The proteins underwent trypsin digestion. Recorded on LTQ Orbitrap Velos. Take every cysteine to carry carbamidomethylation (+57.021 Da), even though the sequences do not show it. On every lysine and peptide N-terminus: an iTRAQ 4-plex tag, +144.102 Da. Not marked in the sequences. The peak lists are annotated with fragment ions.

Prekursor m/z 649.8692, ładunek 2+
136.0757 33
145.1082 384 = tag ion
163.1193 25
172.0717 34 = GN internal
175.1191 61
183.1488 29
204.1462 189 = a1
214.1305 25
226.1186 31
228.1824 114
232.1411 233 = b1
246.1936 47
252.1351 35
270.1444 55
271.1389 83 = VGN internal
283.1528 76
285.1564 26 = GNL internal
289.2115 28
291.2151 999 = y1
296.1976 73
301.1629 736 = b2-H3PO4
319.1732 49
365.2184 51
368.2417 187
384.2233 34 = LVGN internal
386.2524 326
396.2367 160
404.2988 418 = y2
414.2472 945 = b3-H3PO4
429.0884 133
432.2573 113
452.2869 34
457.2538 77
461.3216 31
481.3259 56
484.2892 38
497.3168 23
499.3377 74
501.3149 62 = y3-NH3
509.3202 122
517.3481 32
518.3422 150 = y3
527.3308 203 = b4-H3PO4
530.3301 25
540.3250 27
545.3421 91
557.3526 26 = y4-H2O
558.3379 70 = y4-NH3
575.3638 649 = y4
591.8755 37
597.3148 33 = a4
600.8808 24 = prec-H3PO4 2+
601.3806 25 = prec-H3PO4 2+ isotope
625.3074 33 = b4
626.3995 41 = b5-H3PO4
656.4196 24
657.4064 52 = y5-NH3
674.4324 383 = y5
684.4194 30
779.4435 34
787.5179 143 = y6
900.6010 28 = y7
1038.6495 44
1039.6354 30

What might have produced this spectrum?
SS(ph)LLVGNLK
Confidence in the match: 95%
Could also be: none

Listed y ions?
y1, y2, y3, y4, y5, y6 and y7.

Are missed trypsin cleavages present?
Count: 0.